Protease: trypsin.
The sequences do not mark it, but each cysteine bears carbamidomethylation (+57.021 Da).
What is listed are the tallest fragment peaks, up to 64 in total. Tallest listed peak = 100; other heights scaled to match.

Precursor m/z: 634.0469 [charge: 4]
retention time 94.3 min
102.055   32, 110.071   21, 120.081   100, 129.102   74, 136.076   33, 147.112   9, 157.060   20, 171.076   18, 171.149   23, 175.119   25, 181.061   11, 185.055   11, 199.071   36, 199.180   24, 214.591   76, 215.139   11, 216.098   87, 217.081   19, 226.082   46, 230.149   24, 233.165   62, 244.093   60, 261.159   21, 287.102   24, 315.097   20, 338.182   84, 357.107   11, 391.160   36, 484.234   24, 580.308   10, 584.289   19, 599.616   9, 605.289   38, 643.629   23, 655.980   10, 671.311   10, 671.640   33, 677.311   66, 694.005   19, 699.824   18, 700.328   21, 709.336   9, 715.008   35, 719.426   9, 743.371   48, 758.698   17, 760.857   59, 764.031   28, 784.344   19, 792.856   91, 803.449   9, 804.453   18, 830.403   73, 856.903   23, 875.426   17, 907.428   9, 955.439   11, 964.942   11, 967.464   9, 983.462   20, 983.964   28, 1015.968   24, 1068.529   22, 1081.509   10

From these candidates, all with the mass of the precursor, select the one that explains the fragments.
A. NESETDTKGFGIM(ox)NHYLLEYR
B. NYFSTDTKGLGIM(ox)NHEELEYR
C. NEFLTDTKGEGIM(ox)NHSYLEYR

NEFLTDTKGEGIM(ox)NHSYLEYR, labeled C.

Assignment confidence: 99%
Peak assignments: 102.055 is imm E; 110.071 is imm H; 120.081 is imm F; 136.076 is imm Y; 175.119 is y1; 199.071 is internal-TD-18; 215.139 is internal-LT; 216.098 is a2; 217.081 is internal-TD; 226.082 is b2-18; 230.149 is internal-TK; 233.165 is internal-FL-28; 244.093 is b2; 261.159 is internal-FL; 338.182 is y2; 391.160 is b3; 484.234 is y7^2; 580.308 is y4; 605.289 is b5; 643.629 is y16^3; 671.311 is y10^2; 677.311 is y17^3; 699.824 is y11^2; 700.328 is y11^2 iso1; 715.008 is y18^3; 743.371 is y5; 760.857 is y13-64^2; 764.031 is y19^3; 784.344 is y13-17^2; 792.856 is y13^2; 830.403 is y6; 856.903 is y14^2; 875.426 is y15-64^2; 907.428 is y15^2; 964.942 is y16^2; 967.464 is y7; 1081.509 is y8